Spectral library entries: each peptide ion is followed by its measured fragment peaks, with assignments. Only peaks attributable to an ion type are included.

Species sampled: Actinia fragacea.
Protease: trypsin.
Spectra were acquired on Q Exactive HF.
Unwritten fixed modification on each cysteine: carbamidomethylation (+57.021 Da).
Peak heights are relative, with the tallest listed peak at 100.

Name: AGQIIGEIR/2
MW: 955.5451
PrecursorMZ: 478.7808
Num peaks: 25
101.071 57 a2+
102.055 6 imm. E
129.066 26 b2+
158.092 4 y1-NH3+
175.119 23 y1+
186.087 21 GQ internal
187.071 5 GE internal
229.129 8 a3+
240.097 4 b3-NH3+
257.124 66 b3+
271.176 5 y2-NH3+
288.202 36 y2+
294.180 4 y5++
299.171 4 GQI internal
300.155 5 IGE internal
342.214 7 a4+
370.207 14 b4+
405.744 13 y7-H2O++
417.244 6 y3+
474.266 78 y4+
587.349 100 y5+
700.433 63 y6+
811.465 5 y7-NH3+
828.490 4 y7+
885.509 4 y8+
Confidence: high

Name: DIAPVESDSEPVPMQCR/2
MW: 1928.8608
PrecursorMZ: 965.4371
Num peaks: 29
141.102 2 AP-CO internal
169.097 4 AP internal
169.133 21 PV-CO internal
175.119 4 y1+
197.128 16 PV internal
201.123 24 a2+
229.118 24 b2+
268.164 3 APV internal
300.155 5 b3+
326.170 23 PVE internal
335.148 5 y2+
397.207 10 b4+
413.202 6 PVES internal
463.206 5 y3+
496.276 3 b5+
528.230 14 PVESD internal
594.250 3 y4+
615.258 6 PVESDS internal
691.300 100 y5+
806.857 5 y14-H2O++
815.862 14 y14++
887.421 79 y7+
1016.457 11 y8+
1103.494 19 y9+
1218.518 11 y10+
1305.555 24 y11+
1434.599 17 y12+
1533.669 4 y13+
1630.723 13 y14+
Confidence: high

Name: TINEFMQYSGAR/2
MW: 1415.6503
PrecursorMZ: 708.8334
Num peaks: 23
101.071 8 imm. Q
102.055 7 imm. E
120.081 18 imm. F
136.076 23 imm. Y
175.119 13 y1+
187.144 100 a2+
197.128 4 b2-H2O+
198.087 3 SGA-H2O internal
215.139 31 b2+
216.097 12 SGA internal
303.176 5 y3+
329.182 9 b3+
390.209 12 y4+
391.160 14 NEF internal
458.223 7 b4+
553.271 16 y5+
664.302 3 y6-NH3+
681.330 22 y6+
812.370 40 y7+
959.436 41 y8+
1088.482 16 y9+
1185.495 9 y10-NH3+
1202.523 52 y10+
Confidence: high

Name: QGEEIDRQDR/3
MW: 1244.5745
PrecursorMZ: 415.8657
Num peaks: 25
101.071 13 a1+
102.055 32 imm. E
112.087 12 imm. R-NH3
158.092 8 a2+
168.076 12 b2-H2O+
169.060 20 b2-NH3+
175.119 67 y1+
187.071 10 GE internal
273.120 6 y2-NH3+
287.656 50 y4++
298.102 7 b3-NH3+
336.657 6 y5-NH3++
345.169 47 y5++
400.194 5 y3-H2O+
401.711 46 y6++
409.860 100 parent-H2O+++
418.202 9 y3+
426.159 11 b4-H2O+
457.226 21 y7-H2O++
466.232 55 y7++
521.748 18 y8-H2O++
530.752 25 y8++
536.237 10 b9++
559.263 23 y9++
672.306 12 y5-NH3+
Confidence: high

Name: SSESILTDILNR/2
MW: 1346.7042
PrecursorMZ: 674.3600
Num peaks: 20
102.055 13 imm. E
147.076 10 a2+
173.128 6 SI-CO internal
175.071 15 b2+
175.119 18 y1+
199.071 10 SE-H2O internal
201.123 10 SI internal
215.138 6 LT internal
217.081 8 SE internal
286.103 24 b3-H2O+
341.218 9 ILN internal
373.134 28 b4-H2O+
391.146 12 b4+
486.217 13 b5-H2O+
515.329 22 y4+
630.354 17 y5+
731.400 46 y6+
844.486 100 y7+
957.570 14 y8+
1044.595 29 y9+
Confidence: high